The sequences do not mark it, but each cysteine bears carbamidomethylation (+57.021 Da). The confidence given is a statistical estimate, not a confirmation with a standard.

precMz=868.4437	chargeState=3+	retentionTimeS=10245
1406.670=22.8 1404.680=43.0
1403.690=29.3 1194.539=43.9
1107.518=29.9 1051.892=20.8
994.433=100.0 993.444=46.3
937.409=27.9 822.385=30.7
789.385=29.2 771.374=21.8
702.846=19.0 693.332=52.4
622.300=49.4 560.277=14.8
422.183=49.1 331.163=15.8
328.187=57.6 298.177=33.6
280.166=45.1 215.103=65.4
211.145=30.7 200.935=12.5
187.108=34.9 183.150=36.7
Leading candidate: GVLM[Oxidation]TQSPLSLPVR[Deamidated]LGDQ[Deamidated]ASISCR (prob. 0.70) / GVLM[Oxidation]TQ[Deamidated]SPLSLPVRLGDQ[Deamidated]ASISCR (prob. 0.15)
The doubt is over which residue is modified.
Observed mass: 2602.309 Da
Peak annotations (first sequence):
| m/z | ion |
|---|---|
| 994.433 | y9+ |
| 693.332 | y6+ |
| 622.300 | y5+ |
| 422.183 | y3+ |
| 280.166 | internal SPL-H2O |
| 298.177 | internal SPL |
| 822.385 | y7+ |
| 1107.518 | y10+ |
| 937.409 | y8+ |

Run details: The protein sample was treated with trypsin for digestion. Fragmentation was carried out by HCD, with Q Exactive HF as the instrument.